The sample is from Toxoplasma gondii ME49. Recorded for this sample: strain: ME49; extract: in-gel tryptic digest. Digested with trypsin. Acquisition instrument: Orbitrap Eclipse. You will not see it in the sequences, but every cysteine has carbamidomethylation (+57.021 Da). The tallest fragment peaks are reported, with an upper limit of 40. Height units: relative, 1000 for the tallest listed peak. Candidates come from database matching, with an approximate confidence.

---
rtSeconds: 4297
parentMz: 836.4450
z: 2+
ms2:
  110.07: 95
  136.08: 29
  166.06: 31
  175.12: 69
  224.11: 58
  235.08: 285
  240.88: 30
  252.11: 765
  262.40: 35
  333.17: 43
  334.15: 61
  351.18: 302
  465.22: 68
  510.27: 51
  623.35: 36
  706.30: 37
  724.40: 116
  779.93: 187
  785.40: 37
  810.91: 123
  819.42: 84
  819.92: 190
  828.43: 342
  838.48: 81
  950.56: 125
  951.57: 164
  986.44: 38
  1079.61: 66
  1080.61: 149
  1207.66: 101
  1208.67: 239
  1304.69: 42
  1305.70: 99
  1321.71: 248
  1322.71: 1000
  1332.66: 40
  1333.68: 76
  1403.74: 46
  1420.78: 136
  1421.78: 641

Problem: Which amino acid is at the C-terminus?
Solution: Arginine (R)

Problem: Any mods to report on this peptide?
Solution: No.

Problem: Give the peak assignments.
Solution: imm H at 110.07; y1 at 175.12; a2 at 224.11; b2-NH3 at 235.08; b2 at 252.11; b3-H2O at 333.17; b3-NH3 at 334.15; b3 at 351.18; b4 at 465.22; y4 at 510.27; y5 at 623.35; y6 at 724.40; y8 at 950.56; y9 at 1079.61; y10 at 1207.66; y11-NH3 at 1304.69; y11 at 1321.71; y12-NH3 at 1403.74; y12 at 1420.78

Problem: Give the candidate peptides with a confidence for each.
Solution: {"NHVNQELLTLTFSR": "99%"}